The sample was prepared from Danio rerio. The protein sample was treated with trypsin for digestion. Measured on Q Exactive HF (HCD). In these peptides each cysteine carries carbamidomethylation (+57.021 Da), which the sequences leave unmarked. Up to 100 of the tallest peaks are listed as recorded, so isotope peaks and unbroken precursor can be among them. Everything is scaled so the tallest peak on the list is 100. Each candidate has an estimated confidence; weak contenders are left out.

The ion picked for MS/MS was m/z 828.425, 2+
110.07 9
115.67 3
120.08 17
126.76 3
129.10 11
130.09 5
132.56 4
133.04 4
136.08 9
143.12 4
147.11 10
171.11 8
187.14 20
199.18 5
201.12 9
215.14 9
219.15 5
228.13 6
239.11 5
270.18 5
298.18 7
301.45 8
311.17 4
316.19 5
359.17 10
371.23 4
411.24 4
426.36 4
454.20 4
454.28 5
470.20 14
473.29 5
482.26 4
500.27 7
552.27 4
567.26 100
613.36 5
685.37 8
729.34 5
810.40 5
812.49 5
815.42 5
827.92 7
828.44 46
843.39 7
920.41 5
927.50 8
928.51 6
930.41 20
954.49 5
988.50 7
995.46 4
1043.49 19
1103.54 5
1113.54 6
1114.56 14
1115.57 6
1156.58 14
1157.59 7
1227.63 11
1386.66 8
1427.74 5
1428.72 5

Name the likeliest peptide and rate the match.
{"GLVTELLSNCDGHLK": "99%"}

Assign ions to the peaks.
110.07 Imm-H, 129.10 y1-H2O, 130.09 y1-NH3, 133.04 Imm-C(cam), 143.12 a2, 147.11 y1, 171.11 b2, 270.18 b3, 371.23 b4, 454.28 y4, 482.26 b5-H2O, 500.27 b5, 552.27 y5-NH3, 613.36 b6, 729.34 y6, 843.39 y7, 930.41 y8, 1043.49 y9, 1156.58 y10, 1157.59 y10 isotope, 1386.66 y12

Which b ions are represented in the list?
b2, b3, b4, b5 and b6.

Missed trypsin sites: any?
Missed sites: 0.